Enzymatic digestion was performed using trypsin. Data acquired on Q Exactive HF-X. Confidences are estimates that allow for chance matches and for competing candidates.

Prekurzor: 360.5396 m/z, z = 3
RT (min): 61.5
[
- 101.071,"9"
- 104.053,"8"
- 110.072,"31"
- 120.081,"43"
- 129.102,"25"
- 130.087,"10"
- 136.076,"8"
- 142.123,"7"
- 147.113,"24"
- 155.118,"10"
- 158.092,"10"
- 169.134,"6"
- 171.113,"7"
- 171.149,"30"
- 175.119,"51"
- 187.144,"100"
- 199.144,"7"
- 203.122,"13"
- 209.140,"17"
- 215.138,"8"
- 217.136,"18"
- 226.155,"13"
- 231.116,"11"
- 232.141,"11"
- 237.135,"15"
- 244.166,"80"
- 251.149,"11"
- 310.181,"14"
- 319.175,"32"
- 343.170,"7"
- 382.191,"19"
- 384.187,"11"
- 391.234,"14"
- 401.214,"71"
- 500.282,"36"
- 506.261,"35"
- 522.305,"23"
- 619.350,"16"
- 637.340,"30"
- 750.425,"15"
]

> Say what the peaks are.
y1 at 175.119; y3 at 401.214; y4 at 500.282; y5 at 637.340; y5^2 at 319.175; y6 at 750.425; b2 at 199.144; y1-NH3 at 158.092; y3-NH3 at 384.187; a2 at 171.149; internal-MLH at 382.191; imm. M at 104.053; imm. H at 110.072

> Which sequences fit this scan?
{"VVMLHVPER": 0.99}

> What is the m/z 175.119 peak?
mz=175.119; ion=y1; description=the last residue (R), charge 1+

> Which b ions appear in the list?
b2.